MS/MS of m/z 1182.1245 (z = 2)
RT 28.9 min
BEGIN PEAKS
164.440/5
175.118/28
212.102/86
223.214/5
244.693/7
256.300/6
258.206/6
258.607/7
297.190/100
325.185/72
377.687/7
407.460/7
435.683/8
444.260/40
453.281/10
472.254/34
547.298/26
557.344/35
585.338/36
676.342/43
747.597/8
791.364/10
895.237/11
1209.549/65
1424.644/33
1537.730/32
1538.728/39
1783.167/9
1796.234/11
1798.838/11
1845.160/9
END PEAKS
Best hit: LKPGGIFLLNTPYSADEVWSR
P(correct): 45%
Also possible: LKPGGIFLINTPYSADEVWSR - 45%
The sequence fits with Ile and with Leu.
Measured neutral mass: 2362.234 Da
Marked peaks for the first candidate:
| m/z | ion |
|---|---|
| 212.10 | int(PGG) |
| 325.19 | int(PGGI) |
| 1209.55 | y10 |
| 676.34 | y5 |
| 1538.73 | y13 13C |
| 585.34 | int(PGGIFL) |
| 472.25 | int(PGGIF) |
| 1424.64 | y12 |
| 1537.73 | y13 |
| 175.12 | y1 |
| 547.30 | y4 |
| 791.36 | y6 |
| 453.28 | b5 |

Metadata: The digesting enzyme was trypsin. Fragmented by HCD.